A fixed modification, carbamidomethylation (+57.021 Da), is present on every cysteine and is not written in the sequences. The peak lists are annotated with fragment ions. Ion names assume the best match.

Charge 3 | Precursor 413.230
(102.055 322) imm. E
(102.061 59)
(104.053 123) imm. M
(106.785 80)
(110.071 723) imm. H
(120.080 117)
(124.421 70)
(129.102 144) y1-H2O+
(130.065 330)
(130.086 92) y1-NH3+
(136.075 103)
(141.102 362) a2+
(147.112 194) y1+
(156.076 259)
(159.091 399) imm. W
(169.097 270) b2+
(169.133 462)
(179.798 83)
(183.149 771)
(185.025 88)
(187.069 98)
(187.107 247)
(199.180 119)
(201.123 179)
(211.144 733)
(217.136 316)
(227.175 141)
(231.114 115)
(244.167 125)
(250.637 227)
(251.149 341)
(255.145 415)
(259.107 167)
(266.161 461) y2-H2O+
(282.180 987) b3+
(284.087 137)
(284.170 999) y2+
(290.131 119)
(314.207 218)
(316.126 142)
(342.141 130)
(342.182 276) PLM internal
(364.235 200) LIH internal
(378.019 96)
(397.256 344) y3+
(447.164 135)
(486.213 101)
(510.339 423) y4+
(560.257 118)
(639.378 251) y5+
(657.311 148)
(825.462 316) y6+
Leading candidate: APLMWELIHK
Probability: 0.99
Chemical formula: C59H92N14O13S | Calculated mass: 1236.6689 Da | Intensity explained: 50% | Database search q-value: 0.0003 | Observed mass: 1236.668 Da | Stretches of unproven order: A1-P2

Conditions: Experimental condition: material: cells. The digestion used trypsin. Acquired on Orbitrap Fusion Lumos.